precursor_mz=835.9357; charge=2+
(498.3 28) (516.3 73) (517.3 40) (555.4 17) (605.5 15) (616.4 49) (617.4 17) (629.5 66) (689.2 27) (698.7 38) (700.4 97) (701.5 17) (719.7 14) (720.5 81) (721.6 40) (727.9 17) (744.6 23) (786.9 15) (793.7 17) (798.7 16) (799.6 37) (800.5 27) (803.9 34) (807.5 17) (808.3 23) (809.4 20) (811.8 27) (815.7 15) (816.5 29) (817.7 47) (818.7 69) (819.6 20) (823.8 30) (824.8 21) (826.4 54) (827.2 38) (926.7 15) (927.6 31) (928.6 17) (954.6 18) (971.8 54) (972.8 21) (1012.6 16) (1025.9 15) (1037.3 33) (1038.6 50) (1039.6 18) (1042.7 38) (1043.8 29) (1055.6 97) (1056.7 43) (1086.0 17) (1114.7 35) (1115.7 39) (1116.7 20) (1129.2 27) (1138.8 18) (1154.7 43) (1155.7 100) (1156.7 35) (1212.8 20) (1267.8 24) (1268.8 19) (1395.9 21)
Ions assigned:
1155.7  b10
700.4  y7
1055.6  y10
516.3  y5
629.5  y6
616.4  b5
1056.7  y10 M+1
1154.7  y11
1042.7  b9
698.7  y13(2+)
799.6  y8
1156.7  b10 M+1
927.6  y9
1043.8  b9 M+1
498.3  y5-H2O
1267.8  y12
744.6  b6
1395.9  y13
1212.8  b11
1268.8  y12 M+1
954.6  b8-NH3
928.6  y9 M+1
617.4  b5 M+1
701.5  y7 M+1
Proposed peptide: FQQLVQQVALGTMAH
Probability correct: 99%
Intensity explained: 46%
Cleavages seen: 10 of 14
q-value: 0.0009
Protein match: Elongation factor Ts, mitochondrial (Tsfm, Q9CZR8)
Location: 133-147
Protein's organism: Mus musculus
Neutral mass: 1669.857 Da
Order not fixed by the main ion series: F1-Q2, T12-H15

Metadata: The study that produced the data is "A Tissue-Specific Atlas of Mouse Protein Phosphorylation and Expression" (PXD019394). The biological source of the sample is Mus musculus. Part of a tissue atlas of mouse protein expression and phosphorylation across nine tissues. These runs hold brain protein expression profiled by GeLC-MS, with 12 gel slices, and testis phosphoproteome profiled by SCX fractionation and IMAC enrichment, with 12 fractions each injected twice. Digestion protease: trypsin. Mass spectrometer LTQ Orbitrap, fragmentation CID. The fragment scans are low resolution (about ±0.5 m/z).